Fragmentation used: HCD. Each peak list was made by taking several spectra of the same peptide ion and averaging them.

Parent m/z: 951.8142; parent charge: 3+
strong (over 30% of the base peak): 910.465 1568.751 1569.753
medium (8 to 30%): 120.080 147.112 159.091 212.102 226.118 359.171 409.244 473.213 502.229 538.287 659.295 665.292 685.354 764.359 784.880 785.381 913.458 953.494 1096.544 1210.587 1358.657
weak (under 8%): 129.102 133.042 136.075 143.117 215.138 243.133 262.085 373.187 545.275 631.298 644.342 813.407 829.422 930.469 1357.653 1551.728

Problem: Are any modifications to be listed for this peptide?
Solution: Yes, namely carbamidomethylation on C4.

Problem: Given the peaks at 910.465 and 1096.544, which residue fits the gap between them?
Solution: The interval measures 186.079 and matches tryptophan (W), residue mass 186.079.

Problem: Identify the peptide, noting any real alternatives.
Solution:
- GITC[Carbamidomethyl]IVNATIEIPNFNWPQFEYVK (prob. 0.99)

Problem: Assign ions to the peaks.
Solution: 120.080 -> Imm-F, 129.102 -> y1-H2O+, 133.042 -> Imm-C(cam), 136.075 -> Imm-Y, 143.117 -> a2+, 147.112 -> y1+, 159.091 -> Imm-W, 212.102 -> int. PN, 215.138 -> int. IT, 226.118 -> int. PQ, 243.133 -> int. IE, 262.085 -> int. TC[Carbamidomethyl], 359.171 -> int. PNF, 373.187 -> int. C[Carbamidomethyl]IV, 409.244 -> y3+, 473.213 -> int. PNFN, 502.229 -> int. PQFE, 538.287 -> y4+, 545.275 -> b5+, 644.342 -> b6+, 659.295 -> int. PNFNW, 665.292 -> int. PQFEY, 685.354 -> y5+, 764.359 -> int. PQFEYV, 784.880 -> y12++, 785.381 -> y12++ isotope, 813.407 -> y6+, 829.422 -> b8+, 910.465 -> y7+, 930.469 -> b9+, 1096.544 -> y8+, 1210.587 -> y9+, 1357.653 -> y10+, 1358.657 -> y10+ isotope, 1551.728 -> y12-NH3+, 1568.751 -> y12+, 1569.753 -> y12+ isotope

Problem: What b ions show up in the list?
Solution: b5, b6, b8 and b9.

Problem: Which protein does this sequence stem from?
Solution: Dual specificity protein phosphatase 14 (DUSP14, O95147), residues 52 to 75.

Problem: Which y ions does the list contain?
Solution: y1, y3, y4, y5, y6, y7, y8, y9, y10 and y12.

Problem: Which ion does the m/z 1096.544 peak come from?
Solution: The ion observed at m/z 1096.544 is y8+. It represents the last 8 residues (WPQFEYVK), charge 1+.